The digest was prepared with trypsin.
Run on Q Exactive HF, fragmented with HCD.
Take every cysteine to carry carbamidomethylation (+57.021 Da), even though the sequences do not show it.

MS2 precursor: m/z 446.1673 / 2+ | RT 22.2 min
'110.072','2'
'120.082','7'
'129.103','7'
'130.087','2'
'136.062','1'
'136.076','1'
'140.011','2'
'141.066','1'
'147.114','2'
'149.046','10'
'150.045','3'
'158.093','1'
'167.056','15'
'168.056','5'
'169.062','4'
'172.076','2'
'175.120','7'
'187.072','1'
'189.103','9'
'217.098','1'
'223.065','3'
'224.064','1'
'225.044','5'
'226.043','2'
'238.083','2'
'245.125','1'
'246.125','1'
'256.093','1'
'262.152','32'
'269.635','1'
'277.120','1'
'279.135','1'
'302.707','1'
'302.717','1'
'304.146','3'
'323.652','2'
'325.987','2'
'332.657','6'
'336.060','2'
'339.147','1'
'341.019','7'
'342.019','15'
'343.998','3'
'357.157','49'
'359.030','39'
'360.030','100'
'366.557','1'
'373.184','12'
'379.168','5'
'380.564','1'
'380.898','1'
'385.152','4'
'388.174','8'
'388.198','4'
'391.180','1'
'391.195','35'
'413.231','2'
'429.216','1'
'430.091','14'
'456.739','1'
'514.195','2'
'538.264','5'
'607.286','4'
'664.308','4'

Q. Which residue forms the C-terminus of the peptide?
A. Arginine, symbol R.

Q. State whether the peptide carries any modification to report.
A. Yes. Modification list: phosphorylation on S3.

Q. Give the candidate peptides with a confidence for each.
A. EGS[+79.9663]FESR
Confidence: very strong

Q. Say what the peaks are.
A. 391.195: y3, 262.152: y2, 373.184: y3-18, 175.120: y1, 120.082: imm. F, 332.657: y6-98^2, 538.264: y4, 169.062: b2-18, 607.286: y5-98, 664.308: y6-98, 304.146: y5-98^2, 336.060: b3-18, 158.093: y1-17, 269.635: y4^2, 187.072: b2, 256.093: b3-98, 245.125: y2-17

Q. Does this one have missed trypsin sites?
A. Missed cleavages: none.

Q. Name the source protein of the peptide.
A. 1-phosphatidylinositol 4,5-bisphosphate phosphodiesterase gamma-1 (PLCG1, P19174), residues 1246 to 1252.

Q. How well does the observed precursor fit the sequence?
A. theoretical_mz=446.1658; error=+3.3 ppm.

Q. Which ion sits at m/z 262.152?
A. The ion y2 gives the peak at m/z 262.152; it corresponds to the last 2 residues (SR), charge 1+.